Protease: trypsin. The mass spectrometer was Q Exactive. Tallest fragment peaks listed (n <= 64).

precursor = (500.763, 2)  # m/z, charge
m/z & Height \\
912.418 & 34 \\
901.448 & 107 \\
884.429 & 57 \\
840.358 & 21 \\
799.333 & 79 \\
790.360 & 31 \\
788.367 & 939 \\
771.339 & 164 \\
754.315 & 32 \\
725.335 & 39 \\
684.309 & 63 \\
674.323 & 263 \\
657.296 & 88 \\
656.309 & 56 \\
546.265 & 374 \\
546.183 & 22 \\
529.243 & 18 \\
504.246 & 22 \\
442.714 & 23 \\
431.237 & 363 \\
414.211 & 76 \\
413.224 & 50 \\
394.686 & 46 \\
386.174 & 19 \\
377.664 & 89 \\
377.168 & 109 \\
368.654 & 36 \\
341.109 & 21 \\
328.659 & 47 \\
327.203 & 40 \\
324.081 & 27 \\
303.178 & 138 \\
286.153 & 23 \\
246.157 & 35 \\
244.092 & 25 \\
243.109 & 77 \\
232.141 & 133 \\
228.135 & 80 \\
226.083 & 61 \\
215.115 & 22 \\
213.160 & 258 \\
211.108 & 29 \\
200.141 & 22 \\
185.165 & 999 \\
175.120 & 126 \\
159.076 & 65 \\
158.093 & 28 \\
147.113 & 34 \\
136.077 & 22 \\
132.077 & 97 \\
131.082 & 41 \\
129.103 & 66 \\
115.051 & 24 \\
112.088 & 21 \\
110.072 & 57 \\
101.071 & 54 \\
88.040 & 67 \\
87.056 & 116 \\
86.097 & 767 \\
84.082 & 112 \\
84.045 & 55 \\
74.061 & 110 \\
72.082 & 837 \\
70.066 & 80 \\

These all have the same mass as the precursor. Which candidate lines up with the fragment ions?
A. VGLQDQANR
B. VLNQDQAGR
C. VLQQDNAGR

VLNQDQAGR, listed as B.

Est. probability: 0.99
Assignments: 72.08 = immonium V | 84.05 = immonium Q-NH3 | 86.10 = immonium L/I | 87.06 = immonium N | 88.04 = immonium D | 101.07 = immonium Q | 112.09 = immonium R-NH3 | 158.09 = y1-NH3 | 175.12 = y1 | 185.17 = a2 | 200.14 = internal LN-CO | 213.16 = b2 | 215.12 = y2-NH3 | 228.14 = internal LN | 232.14 = y2 | 243.11 = internal NQ | 244.09 = internal QD | 286.15 = y3-NH3 | 303.18 = y3 | 327.20 = b3 | 328.66 = y6-H2O++ | 386.17 = y7-NH3++ | 394.69 = y7++ | 413.22 = y4-H2O | 414.21 = y4-NH3 | 431.24 = y4 | 442.71 = y8-NH3++ | 529.24 = y5-NH3 | 546.27 = y5 | 656.31 = y6-H2O | 657.30 = y6-NH3 | 674.32 = y6 | 771.34 = y7-NH3 | 788.37 = y7 | 884.43 = y8-NH3 | 901.45 = y8